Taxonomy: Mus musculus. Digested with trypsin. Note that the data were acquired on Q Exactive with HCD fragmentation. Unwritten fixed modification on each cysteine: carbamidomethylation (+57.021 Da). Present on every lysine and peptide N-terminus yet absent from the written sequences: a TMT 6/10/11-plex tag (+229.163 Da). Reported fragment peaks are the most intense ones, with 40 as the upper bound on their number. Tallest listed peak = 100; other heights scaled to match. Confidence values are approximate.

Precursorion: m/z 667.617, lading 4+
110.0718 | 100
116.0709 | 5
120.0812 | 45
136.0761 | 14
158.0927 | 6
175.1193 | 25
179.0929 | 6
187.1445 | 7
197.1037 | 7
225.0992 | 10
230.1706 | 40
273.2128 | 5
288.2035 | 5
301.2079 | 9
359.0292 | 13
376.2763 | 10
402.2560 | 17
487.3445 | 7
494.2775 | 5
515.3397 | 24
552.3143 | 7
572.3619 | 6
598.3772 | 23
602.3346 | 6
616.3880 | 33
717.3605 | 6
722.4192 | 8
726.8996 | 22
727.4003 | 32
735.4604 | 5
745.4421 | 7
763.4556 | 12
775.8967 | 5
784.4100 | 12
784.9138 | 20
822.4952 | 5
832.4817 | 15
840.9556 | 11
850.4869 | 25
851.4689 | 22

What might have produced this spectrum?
{"ATLTFSHLN[+0.9840]KEDEGLYTIR": "98%"}

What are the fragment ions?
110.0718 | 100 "Imm-H"
116.0709 | 5 "unassigned"
120.0812 | 45 "Imm-F"
136.0761 | 14 "Imm-Y"
158.0927 | 6 "y1-NH3"
175.1193 | 25 "y1"
179.0929 | 6 "unassigned"
187.1445 | 7 "unassigned"
197.1037 | 7 "SH-CO internal"
225.0992 | 10 "SH internal"
230.1706 | 40 "intact tag"
273.2128 | 5 "a1"
288.2035 | 5 "y2"
301.2079 | 9 "b1"
359.0292 | 13 "unassigned"
376.2763 | 10 "unassigned"
402.2560 | 17 "b2"
487.3445 | 7 "a3"
494.2775 | 5 "b7 2+"
515.3397 | 24 "b3"
552.3143 | 7 "y4"
572.3619 | 6 "unassigned"
598.3772 | 23 "b4-H2O"
602.3346 | 6 "N[+0.9840]KE internal"
616.3880 | 33 "b4"
717.3605 | 6 "N[+0.9840]KED internal"
722.4192 | 8 "y6"
726.8996 | 22 "y10 2+"
727.4003 | 32 "y10 2+ M+1"
735.4604 | 5 "a5"
745.4421 | 7 "b5-H2O"
763.4556 | 12 "b5"
775.8967 | 5 "y11-NH3 2+"
784.4100 | 12 "y11 2+"
784.9138 | 20 "y11 2+ M+1"
822.4952 | 5 "a6"
832.4817 | 15 "b6-H2O"
840.9556 | 11 "y12 2+"
850.4869 | 25 "b6"
851.4689 | 22 "y7"

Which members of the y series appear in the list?
y1, y2, y4, y6, y7, y10, y11 and y12.

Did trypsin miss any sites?
1, after K10.

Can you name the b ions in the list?
b1, b2, b3, b4, b5, b6 and b7.

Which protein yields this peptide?
Myomesin-1 (Myom1, Q62234), residues 445 to 463.